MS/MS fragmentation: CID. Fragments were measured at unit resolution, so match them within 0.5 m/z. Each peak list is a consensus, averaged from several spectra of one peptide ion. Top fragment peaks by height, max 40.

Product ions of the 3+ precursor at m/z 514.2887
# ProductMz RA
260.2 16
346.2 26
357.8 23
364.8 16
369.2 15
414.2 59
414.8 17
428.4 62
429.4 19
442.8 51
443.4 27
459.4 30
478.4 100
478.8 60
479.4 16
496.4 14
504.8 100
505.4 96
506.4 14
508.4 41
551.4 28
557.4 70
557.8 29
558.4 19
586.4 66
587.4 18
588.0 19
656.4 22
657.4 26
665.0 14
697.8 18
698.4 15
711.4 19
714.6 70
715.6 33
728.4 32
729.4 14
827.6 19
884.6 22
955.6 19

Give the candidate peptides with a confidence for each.
1. VIGNMAAAVGAASPALK (firm)

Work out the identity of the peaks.
y2+ 260.2, y8++ 357.8, b8++ 364.8, b9++ 414.2, y4+ 428.4, y4+ iso1 429.4, y10++ or b10++ 442.8, y11++ or b11++ 478.4, precursor-H2O+++ 508.4, b13++ 557.4, y6+ or b6+ 586.4, b7+ or y7+ 657.4, y15++ 665.0, b16++ 697.8, b8-NH3+ 711.4, y8+ 714.6, y8+ iso1 715.6, b8+ 728.4, b8+ iso1 729.4, b9+ 827.6, y10+ or b10+ 884.6, y11+ or b11+ 955.6